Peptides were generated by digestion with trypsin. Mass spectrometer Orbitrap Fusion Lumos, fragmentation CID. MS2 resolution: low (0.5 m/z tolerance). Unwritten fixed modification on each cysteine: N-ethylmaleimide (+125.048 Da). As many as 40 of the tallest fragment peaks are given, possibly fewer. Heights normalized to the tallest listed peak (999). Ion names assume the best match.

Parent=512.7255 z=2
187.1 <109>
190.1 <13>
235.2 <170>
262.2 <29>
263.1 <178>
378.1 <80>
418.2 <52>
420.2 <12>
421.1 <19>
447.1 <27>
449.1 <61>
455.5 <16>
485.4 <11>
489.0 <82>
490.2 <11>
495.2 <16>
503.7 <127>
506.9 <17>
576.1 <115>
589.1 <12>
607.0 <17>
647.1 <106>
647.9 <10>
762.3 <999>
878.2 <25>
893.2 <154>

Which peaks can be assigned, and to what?
262.2 is y2 +DK | 418.2 is y4 +GV | 489.0 is y5 +A | 576.1 is y6 +S | 647.1 is y7 +A | 762.3 is y8 +D | 893.2 is y9 +M | 447.1 is y9^2 | 263.1 is b2 +MM | 378.1 is b3 +D | 449.1 is b4 +A | 878.2 is b9 | 235.2 is a2 | 503.7 is parent-H2O^2

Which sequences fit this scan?
MMDASAGVDK, 99%